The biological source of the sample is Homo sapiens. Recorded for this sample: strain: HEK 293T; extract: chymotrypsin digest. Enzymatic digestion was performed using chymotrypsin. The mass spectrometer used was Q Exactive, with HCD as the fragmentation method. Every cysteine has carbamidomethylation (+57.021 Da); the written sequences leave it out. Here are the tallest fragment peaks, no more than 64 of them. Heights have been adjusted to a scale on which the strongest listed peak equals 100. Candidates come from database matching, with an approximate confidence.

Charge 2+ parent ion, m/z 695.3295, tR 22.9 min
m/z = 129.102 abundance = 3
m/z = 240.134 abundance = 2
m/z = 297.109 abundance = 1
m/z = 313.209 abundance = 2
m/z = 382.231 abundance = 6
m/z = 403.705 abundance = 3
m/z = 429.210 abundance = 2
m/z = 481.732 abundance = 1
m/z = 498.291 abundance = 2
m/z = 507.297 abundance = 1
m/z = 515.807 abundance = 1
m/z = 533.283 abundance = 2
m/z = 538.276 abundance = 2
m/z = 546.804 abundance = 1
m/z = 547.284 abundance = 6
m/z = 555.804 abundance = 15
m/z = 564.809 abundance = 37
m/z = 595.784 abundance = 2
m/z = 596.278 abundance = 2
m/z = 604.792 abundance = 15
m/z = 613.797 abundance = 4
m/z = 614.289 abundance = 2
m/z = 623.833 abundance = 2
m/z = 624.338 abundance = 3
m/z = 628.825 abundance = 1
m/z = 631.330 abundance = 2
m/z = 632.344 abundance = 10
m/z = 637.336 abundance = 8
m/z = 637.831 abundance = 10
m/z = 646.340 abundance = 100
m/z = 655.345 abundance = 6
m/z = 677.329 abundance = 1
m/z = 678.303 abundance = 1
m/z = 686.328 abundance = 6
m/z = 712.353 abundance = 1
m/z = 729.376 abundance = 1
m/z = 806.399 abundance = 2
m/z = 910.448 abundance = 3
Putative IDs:
1) RRS(+79.97)PTKSSLDY - 0.98
Protein match: RNA-binding protein 14 (RBM14, Q96PK6)
Position in protein: 625-635
Protein's organism: Homo sapiens
Order not shown by the fragments: P4-T5, S7-L9
Peaks accounted for:
y2 +DY	297.11
y6	712.35
y8 +PT	910.45
b2 +RR	313.21
b5 +S(+79.97)PT	678.30
b6 +K	806.40
b6++	403.71
b9++ +SSL	547.28
b10++ +D	604.79
b3-H3PO4	382.23
b8-H2O++	481.73
b9-H3PO4++	498.29
b9-H2O++	538.28
b10-H3PO4++	555.80
b10-H2O++	595.78
b10-NH3++	596.28
parent-H3PO4++	646.34
parent-H2O++	686.33